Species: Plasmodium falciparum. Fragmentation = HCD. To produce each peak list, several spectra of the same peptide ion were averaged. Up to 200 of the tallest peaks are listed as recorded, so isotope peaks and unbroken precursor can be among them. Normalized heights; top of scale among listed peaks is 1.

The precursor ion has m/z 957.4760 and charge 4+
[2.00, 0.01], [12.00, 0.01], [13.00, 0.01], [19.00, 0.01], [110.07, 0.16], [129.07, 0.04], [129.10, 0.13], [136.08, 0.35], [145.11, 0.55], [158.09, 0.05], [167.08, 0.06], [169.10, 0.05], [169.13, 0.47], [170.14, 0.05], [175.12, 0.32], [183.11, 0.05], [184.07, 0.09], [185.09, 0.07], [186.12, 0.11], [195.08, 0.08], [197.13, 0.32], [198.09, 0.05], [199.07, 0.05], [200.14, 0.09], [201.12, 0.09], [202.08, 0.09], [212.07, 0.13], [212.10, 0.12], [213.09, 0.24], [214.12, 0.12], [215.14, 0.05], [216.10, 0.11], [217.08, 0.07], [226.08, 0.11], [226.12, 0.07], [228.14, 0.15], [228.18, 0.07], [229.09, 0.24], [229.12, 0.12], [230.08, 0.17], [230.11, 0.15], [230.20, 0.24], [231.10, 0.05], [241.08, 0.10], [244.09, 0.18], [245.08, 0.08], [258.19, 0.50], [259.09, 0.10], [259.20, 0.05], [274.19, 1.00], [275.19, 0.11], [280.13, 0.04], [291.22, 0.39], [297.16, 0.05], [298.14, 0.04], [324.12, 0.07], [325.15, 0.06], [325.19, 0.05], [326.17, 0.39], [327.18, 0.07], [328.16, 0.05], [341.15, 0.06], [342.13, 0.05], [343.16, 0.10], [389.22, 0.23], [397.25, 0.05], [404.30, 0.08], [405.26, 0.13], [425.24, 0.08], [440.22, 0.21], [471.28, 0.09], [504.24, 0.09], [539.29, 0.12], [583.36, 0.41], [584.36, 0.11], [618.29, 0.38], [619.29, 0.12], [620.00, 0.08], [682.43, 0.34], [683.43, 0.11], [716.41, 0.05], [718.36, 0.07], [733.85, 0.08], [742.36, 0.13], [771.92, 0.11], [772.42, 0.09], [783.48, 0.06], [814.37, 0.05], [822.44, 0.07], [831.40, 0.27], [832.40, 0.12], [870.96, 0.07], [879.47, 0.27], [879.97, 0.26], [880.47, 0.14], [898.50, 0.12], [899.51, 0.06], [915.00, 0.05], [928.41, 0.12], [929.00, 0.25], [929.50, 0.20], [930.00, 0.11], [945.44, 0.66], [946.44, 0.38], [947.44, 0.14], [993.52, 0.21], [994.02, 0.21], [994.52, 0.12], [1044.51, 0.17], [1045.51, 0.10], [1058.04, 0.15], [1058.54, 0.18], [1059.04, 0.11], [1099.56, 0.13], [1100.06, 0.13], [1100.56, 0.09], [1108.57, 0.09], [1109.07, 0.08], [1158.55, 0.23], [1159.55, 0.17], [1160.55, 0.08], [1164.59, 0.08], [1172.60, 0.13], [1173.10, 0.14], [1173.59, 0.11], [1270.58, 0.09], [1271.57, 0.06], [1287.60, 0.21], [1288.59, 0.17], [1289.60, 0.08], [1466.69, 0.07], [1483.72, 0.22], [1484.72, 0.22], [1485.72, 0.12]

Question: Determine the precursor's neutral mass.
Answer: Result 3825.875 Da; calc: (m/z − 1.00728) × 4.

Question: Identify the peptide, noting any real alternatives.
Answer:
#1 (+144.10)-IPDLVTDENEK(+144.10)TNVEETQPVENVNNVNDDVR (confident, 99%)

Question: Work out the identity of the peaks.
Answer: 274.19 = y2 | 945.44 = y8 | 145.11 = cleaved tag | 258.19 = b1 | 169.13 = internal-PV-CO | 583.36 = b4 | 326.17 = internal-PDL | 946.44 = y8 isotope | 618.29 = y5 | 682.43 = b5 | 175.12 = y1 | 197.13 = internal-PV | 879.47 = b13++ | 831.40 = y7 | 879.97 = b13++ isotope | 929.00 = b14++ | 213.09 = internal-PD | 230.20 = a1 | 229.09 = internal-NN | 1158.55 = y10 | 389.22 = y3 | 1484.72 = y13 isotope | 1483.72 = y13 | 1287.60 = y11 | 993.52 = b15++ | 994.02 = b15++ isotope | 440.22 = internal-PVEN | 929.50 = b14++ isotope | 1058.54 = b16++ isotope | 244.09 = internal-EN | 1044.51 = y9 | 1159.55 = y10 isotope | 1288.59 = y11 isotope | 230.08 = internal-ND | 1058.04 = b16++ | 230.11 = internal-TQ | 1173.10 = b18++ isotope | 947.44 = y8 2nd isotope | 880.47 = b13++ 2nd isotope | 742.36 = y13++ | 1100.06 = b17-H2O++ isotope | 1099.56 = b17-H2O++ | 1172.60 = b18++ | 229.12 = internal-DL | 898.50 = b7 | 212.10 = internal-TQ-H2O | 994.52 = b15++ 2nd isotope | 928.41 = y8-NH3 | 539.29 = internal-PVENV | 832.40 = y7 isotope | 1485.72 = y13 2nd isotope | 619.29 = y5 isotope | 214.12 = internal-NV | 226.08 = internal-EN-H2O | 683.43 = b5 isotope | 1059.04 = b16++ 2nd isotope | 930.00 = b14++ 2nd isotope | 1173.59 = b18++ 2nd isotope | 771.92 = b11++ | 275.19 = y2 isotope | 584.36 = b4 isotope | 216.10 = internal-TN | 186.12 = internal-NV-CO | 343.16 = internal-NVE | 241.08 = internal-EE-H2O | 1045.51 = y9 isotope | 259.09 = internal-EE | 201.12 = internal-VT | 504.24 = y4 | 202.08 = internal-ND-CO | 1108.57 = b17++ | 1270.58 = y11-NH3 | 772.42 = b11++ isotope | 1100.56 = b17-H2O++ 2nd isotope | 245.08 = internal-DE | 1109.07 = b17++ isotope | 1289.60 = y11 2nd isotope | 425.24 = internal-PDLV | 733.85 = y13-NH3++ | 1160.55 = y10 2nd isotope | 226.12 = internal-QP | 1466.69 = y13-NH3 | 217.08 = internal-TD | 185.09 = internal-PD-CO | 327.18 = internal-PDL isotope | 870.96 = b13-NH3++ | 822.44 = b12++ | 1271.57 = y11-NH3 isotope | 899.51 = b7 isotope | 783.48 = b6 | 325.15 = internal-NVE-H2O | 199.07 = internal-TD-H2O | 328.16 = internal-NVN | 183.11 = internal-VT-H2O | 158.09 = y1-NH3 | 259.20 = b1 isotope | 231.10 = internal-ET | 198.09 = internal-TN-H2O | 814.37 = y7-NH3 | 170.14 = internal-PV-CO isotope | 325.19 = internal-QPV